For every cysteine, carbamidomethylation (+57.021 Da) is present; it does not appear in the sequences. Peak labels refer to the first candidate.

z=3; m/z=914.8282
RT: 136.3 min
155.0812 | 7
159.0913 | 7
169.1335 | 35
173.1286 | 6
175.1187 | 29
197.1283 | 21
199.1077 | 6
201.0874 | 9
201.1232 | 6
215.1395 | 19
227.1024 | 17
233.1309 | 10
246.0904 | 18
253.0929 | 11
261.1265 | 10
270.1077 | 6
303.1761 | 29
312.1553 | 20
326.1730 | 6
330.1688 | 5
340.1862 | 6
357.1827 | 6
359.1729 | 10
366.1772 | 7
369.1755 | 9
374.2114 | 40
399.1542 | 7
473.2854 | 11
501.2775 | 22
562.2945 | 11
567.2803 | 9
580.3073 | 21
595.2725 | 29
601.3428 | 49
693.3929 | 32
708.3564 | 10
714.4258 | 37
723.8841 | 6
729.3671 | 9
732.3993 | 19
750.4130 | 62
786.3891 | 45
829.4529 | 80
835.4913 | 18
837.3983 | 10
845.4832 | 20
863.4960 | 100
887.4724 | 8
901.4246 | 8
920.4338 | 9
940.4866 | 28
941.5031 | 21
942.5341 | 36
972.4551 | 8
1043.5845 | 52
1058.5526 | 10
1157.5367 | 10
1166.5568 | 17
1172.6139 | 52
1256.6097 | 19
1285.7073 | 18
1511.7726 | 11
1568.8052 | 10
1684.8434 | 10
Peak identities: 863.4960 [b_8], 829.4529 [y_8], 750.4130 [b_7], 1172.6139 [y_11], 1043.5845 [y_10], 601.3428 [y_6], 374.2114 [y_4], 714.4258 [y_7], 942.5341 [y_9], 169.1335 [PV-CO internal], 693.3929 [b_6], 595.2725 [PVDGPE internal], 175.1187 [y_1], 303.1761 [y_3], 940.4866 [y_18++], 580.3073 [b_5], 197.1283 [PV internal], 845.4832 [b_8-H2O], 312.1553 [PVD internal], 732.3993 [b_7-H2O], 215.1395 [LT internal], 1285.7073 [y_12], 227.1024 [PE internal], 253.0929 [b_2], 473.2854 [y_5], 562.2945 [b_5-H2O], 1568.8052 [y_15], 369.1755 [PVDG internal], 366.1772 [b_3], 155.0812 [GP internal], 340.1862 [PEL internal], 199.1077 [PE-CO internal], 270.1077 [DGP internal], 357.1827 [y_4-NH3]
First choice: HDLTLLGIPVDGPELETLDIQVAGAR
Confidence: firm
Calculated mass: 2741.4600 Da
Error: +1.0 ppm
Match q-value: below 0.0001
Protein match: DUF4139 domain-containing protein (SPO3713, Q5LM51)
Location: 69-94
Neutral mass: 2741.463 Da

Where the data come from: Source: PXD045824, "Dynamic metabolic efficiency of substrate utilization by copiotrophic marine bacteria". Species in the dataset: Alteromonas macleodii and Ruegeria pomeroyi DSS-3. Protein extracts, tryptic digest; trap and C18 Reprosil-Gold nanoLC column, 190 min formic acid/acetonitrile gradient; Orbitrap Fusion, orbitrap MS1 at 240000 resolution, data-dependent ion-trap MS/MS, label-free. The sample: strain: DSS-3; material: cells; medium: acetate. Peptides were produced with trypsin as the protease. The peptides were measured on Orbitrap Fusion.